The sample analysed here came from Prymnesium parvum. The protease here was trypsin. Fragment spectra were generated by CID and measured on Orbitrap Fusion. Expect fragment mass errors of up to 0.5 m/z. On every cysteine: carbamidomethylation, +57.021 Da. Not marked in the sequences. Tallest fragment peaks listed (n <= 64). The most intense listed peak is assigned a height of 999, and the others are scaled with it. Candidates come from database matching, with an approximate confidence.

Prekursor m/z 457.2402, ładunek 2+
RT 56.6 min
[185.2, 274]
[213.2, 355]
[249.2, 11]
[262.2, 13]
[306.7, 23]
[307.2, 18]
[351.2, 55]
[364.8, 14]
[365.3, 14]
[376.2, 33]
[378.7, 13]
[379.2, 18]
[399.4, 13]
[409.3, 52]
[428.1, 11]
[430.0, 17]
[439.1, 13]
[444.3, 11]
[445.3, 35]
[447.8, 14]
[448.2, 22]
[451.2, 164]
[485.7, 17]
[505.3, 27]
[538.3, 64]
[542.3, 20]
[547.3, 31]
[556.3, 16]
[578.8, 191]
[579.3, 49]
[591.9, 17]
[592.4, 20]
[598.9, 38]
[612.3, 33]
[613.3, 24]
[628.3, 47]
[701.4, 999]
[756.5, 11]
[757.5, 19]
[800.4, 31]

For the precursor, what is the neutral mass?
912.466 Da, calculated as (m/z − 1.00728) × 2.

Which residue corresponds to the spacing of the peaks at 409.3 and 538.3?
Delta = 129.0; match: glutamate (E) (residue mass 129.0).

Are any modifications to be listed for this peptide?
No, none to report.

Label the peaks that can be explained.
262.2 (y2+) | 409.3 (y3+) | 538.3 (y4+) | 701.4 (y5+) | 351.2 (y5++) | 800.4 (y6+) | 213.2 (b2+) | 376.2 (b3+) | 505.3 (b4+) | 185.2 (a2+) | 448.2 (precursor-H2O++)

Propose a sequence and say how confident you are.
IVYEFSR (99%)

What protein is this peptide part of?
Uncharacterized protein (AB1Y20_016824, A0AB34ICF7), residues 238 to 244 (other genes whose proteins hold it: 2).

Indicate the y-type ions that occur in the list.
y2, y3, y4, y5 and y6.

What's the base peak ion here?
That peak, m/z 701.4, is y5+: the last 5 residues (YEFSR), charge 1+.